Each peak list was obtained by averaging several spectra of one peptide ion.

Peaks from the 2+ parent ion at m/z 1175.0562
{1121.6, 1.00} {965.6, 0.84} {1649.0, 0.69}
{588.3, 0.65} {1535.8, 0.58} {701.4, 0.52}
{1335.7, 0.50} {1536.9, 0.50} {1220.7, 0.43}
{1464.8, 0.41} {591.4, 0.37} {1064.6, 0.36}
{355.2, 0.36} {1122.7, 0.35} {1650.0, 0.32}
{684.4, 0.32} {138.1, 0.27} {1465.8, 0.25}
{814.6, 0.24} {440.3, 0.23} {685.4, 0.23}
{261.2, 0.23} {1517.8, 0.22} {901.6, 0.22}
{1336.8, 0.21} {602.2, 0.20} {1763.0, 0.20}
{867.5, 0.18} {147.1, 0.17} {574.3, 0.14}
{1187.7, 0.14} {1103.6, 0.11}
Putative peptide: SEDQQILAEDVGVESSATTGANK
Posterior probability: 99%
Molecular formula: C95H157N27O42; Monoisotopic mass: 2348.0979 Da; Matched intensity: 84%; Bond coverage: 12 of 22; Residues whose order the peaks leave open: S1-Q5, E14-A17, T18-A21
Fragment matches:
- y1, 147.1
- y2, 261.2
- y6, 591.4
- y10, 965.6
- y11, 1064.6
- y12, 1121.6
- y13, 1220.7
- y14, 1335.7
- y15, 1464.8
- y16, 1535.8
- y17, 1649.0
- b5, 588.3
- b6, 701.4
- b7, 814.6
- y6-17, 574.3
- y12-18, 1103.6
- y16-18, 1517.8
- b6-17, 684.4
- b8-18, 867.5
- y12 isotope, 1122.7
- y14 isotope, 1336.8
- y15 isotope, 1465.8
- y16 isotope, 1536.9
- y17 isotope, 1650.0

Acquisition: The sample was obtained from Zea mays. Peptides were fragmented with HCD. Expect fragment mass errors of up to 0.5 m/z.